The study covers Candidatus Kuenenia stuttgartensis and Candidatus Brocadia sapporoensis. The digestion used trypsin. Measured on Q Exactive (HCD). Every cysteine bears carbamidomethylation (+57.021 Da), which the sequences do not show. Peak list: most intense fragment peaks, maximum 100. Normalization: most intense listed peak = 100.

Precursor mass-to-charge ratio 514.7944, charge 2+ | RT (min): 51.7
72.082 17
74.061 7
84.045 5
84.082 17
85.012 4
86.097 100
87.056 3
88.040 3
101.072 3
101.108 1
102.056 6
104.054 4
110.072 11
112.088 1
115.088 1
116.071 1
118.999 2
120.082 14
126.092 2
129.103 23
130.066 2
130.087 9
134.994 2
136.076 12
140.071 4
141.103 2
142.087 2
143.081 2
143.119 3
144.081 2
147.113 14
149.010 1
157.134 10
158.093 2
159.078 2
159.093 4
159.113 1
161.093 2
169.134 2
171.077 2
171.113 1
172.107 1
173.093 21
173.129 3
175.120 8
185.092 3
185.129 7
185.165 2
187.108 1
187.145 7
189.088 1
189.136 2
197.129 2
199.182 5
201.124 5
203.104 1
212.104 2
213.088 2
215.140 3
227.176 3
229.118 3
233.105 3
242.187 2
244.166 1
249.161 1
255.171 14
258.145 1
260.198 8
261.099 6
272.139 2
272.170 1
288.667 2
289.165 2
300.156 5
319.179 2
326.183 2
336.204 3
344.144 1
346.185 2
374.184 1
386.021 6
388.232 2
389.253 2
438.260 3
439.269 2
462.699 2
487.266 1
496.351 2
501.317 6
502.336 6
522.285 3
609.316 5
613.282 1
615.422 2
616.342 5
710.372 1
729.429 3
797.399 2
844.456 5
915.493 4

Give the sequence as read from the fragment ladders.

With a charge of 2+, the precursor at m/z 514.7944 amounts to 1027.574 Da as a neutral molecule.

y ladder as read from the C-terminus, with water plus a proton (19.018) as the base:
y1 175.120: +156.102 = R
y2 289.165: +114.045 = N
y3 388.232: +99.067 = V
y4 501.317: +113.085 = L/I
y5 616.342: +115.025 = D
y6 729.429: +113.087 = L/I
y7 844.456: +115.027 = D
y8 915.493: +71.037 = A
The whole peptide (MH+) lies 113.09 above the last y ion, matching L/I

b ions read from the N-terminal end; the starting point is a proton (1.007):
b2 185.129: +184.122 = a gap that may be A + L/I (this step gives no order)
b3 300.156: +115.027 = D

The peptide comes out as IADLDIVNR, calculated mass 1027.566 Da. Note that the steps do not separate L from I.

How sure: confident, 99%
Fragment assignments: imm(V) = 72.082, imm(L/I) = 86.097, imm(N) = 87.056, imm(D) = 88.040, imm(R-17) = 112.088, a2 = 157.134, y1-17 = 158.093, y1 = 175.120, b2 = 185.129, y2-17 = 272.139, y2 = 289.165, b3 = 300.156, DLD internal = 344.144, y3 = 388.232, y4 = 501.317, y5 = 616.342, y6 = 729.429, y7 = 844.456, y8 = 915.493